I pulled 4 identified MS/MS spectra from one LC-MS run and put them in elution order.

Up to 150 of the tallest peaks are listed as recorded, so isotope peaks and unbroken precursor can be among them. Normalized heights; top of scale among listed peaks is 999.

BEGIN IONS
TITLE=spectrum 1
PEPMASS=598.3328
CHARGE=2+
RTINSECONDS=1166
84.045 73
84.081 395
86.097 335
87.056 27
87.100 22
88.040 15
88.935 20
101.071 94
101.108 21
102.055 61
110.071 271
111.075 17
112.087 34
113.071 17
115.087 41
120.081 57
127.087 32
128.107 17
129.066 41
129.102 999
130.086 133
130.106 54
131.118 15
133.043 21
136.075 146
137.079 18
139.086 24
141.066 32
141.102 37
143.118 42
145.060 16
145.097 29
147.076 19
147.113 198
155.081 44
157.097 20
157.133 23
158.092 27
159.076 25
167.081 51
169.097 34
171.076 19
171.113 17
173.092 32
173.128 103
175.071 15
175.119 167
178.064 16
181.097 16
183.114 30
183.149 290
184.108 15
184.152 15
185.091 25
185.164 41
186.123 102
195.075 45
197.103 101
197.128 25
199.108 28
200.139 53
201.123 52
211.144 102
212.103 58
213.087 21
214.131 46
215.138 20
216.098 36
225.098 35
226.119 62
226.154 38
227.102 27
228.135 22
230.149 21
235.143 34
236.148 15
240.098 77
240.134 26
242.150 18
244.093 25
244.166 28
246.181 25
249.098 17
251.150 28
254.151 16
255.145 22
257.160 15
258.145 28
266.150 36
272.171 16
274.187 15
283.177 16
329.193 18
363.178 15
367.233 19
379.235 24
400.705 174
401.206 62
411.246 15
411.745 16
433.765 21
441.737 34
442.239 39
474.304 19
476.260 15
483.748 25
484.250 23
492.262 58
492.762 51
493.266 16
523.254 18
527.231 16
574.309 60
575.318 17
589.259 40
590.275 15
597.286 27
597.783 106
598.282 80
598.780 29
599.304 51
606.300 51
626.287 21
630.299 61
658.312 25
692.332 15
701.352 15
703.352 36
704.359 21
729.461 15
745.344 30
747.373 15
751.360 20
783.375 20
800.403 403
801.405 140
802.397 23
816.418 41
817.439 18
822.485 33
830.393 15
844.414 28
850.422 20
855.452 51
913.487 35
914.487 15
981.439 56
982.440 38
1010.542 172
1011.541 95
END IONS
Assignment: GKPLPEYHVR
Est. probability: 0.98
Runners-up: none
Identified fragments: [(175.119, "y1"), (274.187, "y2"), (411.246, "y3"), (574.309, "y4"), (703.352, "y5"), (800.403, "y6"), (400.705, "y6(2+)"), (913.487, "y7"), (1010.542, "y8"), (186.123, "b2"), (283.177, "b3"), (158.092, "y1-17"), (257.160, "y2-17"), (783.375, "y6-17"), (169.097, "b2-17"), (266.150, "b3-17"), (379.235, "b4-17"), (84.045, "E-18 immonium"), (84.081, "K-17 immonium"), (86.097, "L/I immonium"), (101.108, "K immonium"), (102.055, "E immonium"), (110.071, "H immonium"), (112.087, "R-17 immonium"), (136.075, "Y immonium"), (87.100, "L/I immonium isotope"), (111.075, "H immonium isotope"), (137.079, "Y immonium isotope"), (401.206, "y6(2+) isotope"), (575.318, "y4 isotope"), (704.359, "y5 isotope"), (801.405, "y6 isotope"), (914.487, "y7 isotope"), (1011.541, "y8 isotope")]

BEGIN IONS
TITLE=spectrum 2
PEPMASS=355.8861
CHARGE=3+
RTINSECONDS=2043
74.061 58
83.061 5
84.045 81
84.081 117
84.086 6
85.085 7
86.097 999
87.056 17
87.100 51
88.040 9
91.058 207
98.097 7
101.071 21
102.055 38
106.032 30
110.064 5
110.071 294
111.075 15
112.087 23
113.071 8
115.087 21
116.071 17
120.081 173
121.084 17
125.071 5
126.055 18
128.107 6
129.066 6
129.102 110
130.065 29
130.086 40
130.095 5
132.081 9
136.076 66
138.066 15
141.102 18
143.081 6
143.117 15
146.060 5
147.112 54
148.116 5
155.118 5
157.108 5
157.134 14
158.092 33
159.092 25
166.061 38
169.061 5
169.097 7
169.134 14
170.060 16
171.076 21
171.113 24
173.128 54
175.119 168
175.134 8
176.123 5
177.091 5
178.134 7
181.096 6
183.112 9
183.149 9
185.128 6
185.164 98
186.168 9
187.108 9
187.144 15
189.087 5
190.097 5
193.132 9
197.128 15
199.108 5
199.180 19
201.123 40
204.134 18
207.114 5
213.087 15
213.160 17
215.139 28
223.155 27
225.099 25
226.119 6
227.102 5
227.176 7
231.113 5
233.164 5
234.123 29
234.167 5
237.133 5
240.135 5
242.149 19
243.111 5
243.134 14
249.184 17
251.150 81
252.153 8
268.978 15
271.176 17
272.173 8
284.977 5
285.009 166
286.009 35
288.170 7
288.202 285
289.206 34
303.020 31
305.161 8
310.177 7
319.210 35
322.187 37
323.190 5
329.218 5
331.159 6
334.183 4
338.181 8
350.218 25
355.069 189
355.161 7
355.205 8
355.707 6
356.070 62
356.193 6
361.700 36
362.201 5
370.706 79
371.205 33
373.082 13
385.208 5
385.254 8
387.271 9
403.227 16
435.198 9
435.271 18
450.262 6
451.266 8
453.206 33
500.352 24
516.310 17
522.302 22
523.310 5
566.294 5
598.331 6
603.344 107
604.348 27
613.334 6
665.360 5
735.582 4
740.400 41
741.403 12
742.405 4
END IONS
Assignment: IVLHSLDLR
Est. probability: 0.99
Runners-up: none
Identified fragments: [(175.119, "y1"), (288.202, "y2"), (403.227, "y3"), (516.310, "y4"), (603.344, "y5"), (740.400, "y6"), (370.706, "y6(2+)"), (213.160, "b2"), (157.108, "y1-18"), (158.092, "y1-17"), (271.176, "y2-17"), (361.700, "y6-18(2+)"), (185.164, "a2"), (173.128, "internal SL-28"), (183.112, "internal SL-18"), (201.123, "internal SL"), (223.155, "internal LH-28"), (225.099, "internal HS"), (251.150, "internal LH"), (338.181, "internal LHS"), (350.218, "internal VLH"), (451.266, "internal LHSL"), (453.206, "internal HSLD"), (86.097, "L/I immonium"), (88.040, "D immonium"), (110.071, "H immonium"), (112.087, "R-17 immonium"), (87.100, "L/I immonium isotope"), (111.075, "H immonium isotope"), (176.123, "y1 isotope"), (186.168, "a2 isotope"), (252.153, "internal LH isotope"), (289.206, "y2 isotope"), (362.201, "y6-18(2+) isotope"), (371.205, "y6(2+) isotope"), (604.348, "y5 isotope"), (741.403, "y6 isotope"), (742.405, "y6 2nd isotope")]

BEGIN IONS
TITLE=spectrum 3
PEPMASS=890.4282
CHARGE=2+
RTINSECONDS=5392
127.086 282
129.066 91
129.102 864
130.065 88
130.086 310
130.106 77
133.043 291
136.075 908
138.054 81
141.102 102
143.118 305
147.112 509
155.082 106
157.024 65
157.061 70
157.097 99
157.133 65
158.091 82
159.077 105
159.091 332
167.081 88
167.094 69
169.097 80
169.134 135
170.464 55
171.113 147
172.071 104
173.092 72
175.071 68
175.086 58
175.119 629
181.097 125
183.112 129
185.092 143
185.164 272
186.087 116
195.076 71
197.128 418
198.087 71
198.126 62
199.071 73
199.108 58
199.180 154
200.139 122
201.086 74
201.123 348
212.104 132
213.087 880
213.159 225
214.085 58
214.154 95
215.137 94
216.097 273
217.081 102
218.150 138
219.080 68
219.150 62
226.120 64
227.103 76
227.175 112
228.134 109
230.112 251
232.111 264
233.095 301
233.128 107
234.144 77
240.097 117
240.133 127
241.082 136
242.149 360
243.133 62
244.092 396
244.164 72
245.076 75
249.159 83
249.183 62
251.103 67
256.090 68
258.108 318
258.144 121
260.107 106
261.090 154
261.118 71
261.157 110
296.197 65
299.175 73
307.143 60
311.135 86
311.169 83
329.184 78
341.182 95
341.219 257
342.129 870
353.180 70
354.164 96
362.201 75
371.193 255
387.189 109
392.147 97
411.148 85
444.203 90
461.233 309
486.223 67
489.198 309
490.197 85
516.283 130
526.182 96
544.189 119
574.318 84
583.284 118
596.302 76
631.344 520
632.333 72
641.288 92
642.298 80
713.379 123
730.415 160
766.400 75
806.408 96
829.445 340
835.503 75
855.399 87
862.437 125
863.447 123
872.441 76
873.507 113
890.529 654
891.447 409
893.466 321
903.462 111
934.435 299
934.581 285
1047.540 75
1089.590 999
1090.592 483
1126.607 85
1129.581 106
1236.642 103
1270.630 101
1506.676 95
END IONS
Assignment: DSPDEFPVYVGINEAK
Est. probability: 0.99
Runners-up: none
Identified fragments: [(147.112, "y1"), (218.150, "y2"), (461.233, "y4"), (574.318, "y5"), (631.344, "y6"), (730.415, "y7"), (893.466, "y8"), (1089.590, "y10"), (1236.642, "y11"), (544.189, "b5"), (129.102, "y1-18"), (130.086, "y1-17"), (200.139, "y2-18"), (201.123, "y2-17"), (329.184, "y3-18"), (444.203, "y4-17"), (713.379, "y7-17"), (526.182, "b5-18"), (175.071, "a2"), (342.129, "internal PDE"), (392.147, "internal DEF"), (489.198, "internal PDEF"), (516.283, "internal PVYVG"), (136.075, "Y immonium"), (130.106, "y1-18 isotope"), (490.197, "internal PDEF isotope"), (1090.592, "y10 isotope")]

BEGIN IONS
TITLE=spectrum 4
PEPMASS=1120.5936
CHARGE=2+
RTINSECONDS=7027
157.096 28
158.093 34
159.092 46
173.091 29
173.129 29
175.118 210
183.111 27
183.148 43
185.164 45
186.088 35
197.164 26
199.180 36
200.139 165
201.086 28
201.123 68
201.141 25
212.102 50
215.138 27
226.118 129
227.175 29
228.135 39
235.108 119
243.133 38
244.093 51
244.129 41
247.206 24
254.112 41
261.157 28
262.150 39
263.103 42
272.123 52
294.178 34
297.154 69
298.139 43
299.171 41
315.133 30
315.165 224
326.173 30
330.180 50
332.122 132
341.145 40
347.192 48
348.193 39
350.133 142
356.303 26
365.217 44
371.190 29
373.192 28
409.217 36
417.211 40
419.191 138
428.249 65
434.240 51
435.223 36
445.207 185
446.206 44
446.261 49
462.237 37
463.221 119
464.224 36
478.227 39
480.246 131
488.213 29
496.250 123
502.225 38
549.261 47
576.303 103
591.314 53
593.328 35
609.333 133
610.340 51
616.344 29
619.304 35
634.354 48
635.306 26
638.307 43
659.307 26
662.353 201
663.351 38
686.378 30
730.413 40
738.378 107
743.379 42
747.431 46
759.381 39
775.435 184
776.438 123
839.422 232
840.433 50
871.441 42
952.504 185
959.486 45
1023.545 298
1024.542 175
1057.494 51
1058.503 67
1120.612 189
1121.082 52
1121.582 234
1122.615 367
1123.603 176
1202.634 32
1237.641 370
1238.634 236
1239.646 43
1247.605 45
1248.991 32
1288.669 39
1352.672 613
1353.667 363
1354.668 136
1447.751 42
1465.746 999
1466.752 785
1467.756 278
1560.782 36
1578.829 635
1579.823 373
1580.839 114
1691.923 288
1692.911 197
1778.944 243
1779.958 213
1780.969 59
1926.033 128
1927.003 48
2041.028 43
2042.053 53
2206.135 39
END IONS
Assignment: AKDFSLILDDVAITELSFSR
Est. probability: 0.99
Runners-up: none
Identified fragments: [(175.118, "y1"), (262.150, "y2"), (409.217, "y3"), (496.250, "y4"), (609.333, "y5"), (738.378, "y6"), (839.422, "y7"), (952.504, "y8"), (1023.545, "y9"), (1122.615, "y10"), (1237.641, "y11"), (1352.672, "y12"), (1465.746, "y13"), (1578.829, "y14"), (1691.923, "y15"), (1778.944, "y16"), (1926.033, "y17"), (2041.028, "y18"), (200.139, "b2"), (315.165, "b3"), (462.237, "b4"), (549.261, "b5"), (662.353, "b6"), (775.435, "b7"), (1288.669, "b12"), (158.093, "y1-17"), (591.314, "y5-18"), (1447.751, "y13-18"), (183.111, "b2-17"), (297.154, "b3-18"), (298.139, "b3-17"), (445.207, "b4-17"), (434.240, "a4"), (634.354, "a6"), (173.129, "internal SL-28"), (199.180, "internal LI-28"), (201.123, "internal SL"), (215.138, "internal IT"), (227.175, "internal LI"), (235.108, "internal FS"), (243.133, "internal EL"), (244.129, "internal KD"), (263.103, "internal DF"), (330.180, "internal FSL-18"), (332.122, "internal DFS-18"), (348.193, "internal FSL"), (350.133, "internal DFS"), (435.223, "internal LSFS"), (463.221, "internal DFSL"), (478.227, "internal KDFS"), (201.141, "b2 isotope"), (446.206, "b4-17 isotope"), (464.224, "internal DFSL isotope"), (610.340, "y5 isotope"), (663.351, "b6 isotope"), (776.438, "b7 isotope"), (1024.542, "y9 isotope"), (1238.634, "y11 isotope"), (1239.646, "y11 2nd isotope"), (1353.667, "y12 isotope"), (1354.668, "y12 2nd isotope"), (1466.752, "y13 isotope"), (1467.756, "y13 2nd isotope"), (1579.823, "y14 isotope"), (1580.839, "y14 2nd isotope"), (1779.958, "y16 isotope"), (1780.969, "y16 2nd isotope")]

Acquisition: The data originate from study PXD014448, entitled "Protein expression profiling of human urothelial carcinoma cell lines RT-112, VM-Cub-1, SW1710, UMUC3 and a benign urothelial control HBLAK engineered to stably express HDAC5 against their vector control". Origin (species): Homo sapiens. Conditions of this sample: strain: UM-UC-3; material: cultured cells; genotype: empty vector control; health: urothelial carcinoma; medium: DMEM GlutaMAX with 10% fetal calf serum. Proteins were subjected to digestion with trypsin. These are HCD spectra acquired on Q Exactive.